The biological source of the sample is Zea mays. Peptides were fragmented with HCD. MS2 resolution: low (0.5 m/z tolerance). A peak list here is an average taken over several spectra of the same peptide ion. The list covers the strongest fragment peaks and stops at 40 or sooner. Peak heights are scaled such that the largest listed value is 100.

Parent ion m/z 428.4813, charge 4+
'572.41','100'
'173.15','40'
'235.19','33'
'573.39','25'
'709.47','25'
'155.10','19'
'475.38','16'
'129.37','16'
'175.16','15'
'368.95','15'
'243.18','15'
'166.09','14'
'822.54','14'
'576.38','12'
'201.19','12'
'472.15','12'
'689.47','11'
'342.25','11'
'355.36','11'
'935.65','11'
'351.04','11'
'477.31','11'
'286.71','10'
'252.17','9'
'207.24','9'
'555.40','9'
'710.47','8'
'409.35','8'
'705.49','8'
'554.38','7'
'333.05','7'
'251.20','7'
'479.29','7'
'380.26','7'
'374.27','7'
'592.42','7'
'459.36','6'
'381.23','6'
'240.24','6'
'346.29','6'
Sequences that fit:
1. AEPHNQVILHPTQAR, probability 55%
2. AEPHNQVIIHPTQAR, probability 45%
I/L variants: identical fragment masses.
Fragment annotation for the leading candidate: 175.16 is y1; 374.27 is y3; 475.38 is y4; 572.41 is y5; 286.71 is y5++; 709.47 is y6; 355.36 is y6++; 822.54 is y7; 935.65 is y8; 472.15 is y12+++; 201.19 is b2; 554.38 is y5-H2O; 555.40 is y5-NH3; 459.36 is y8-H2O++; 173.15 is a2; 573.39 is y5 isotope; 710.47 is y6 isotope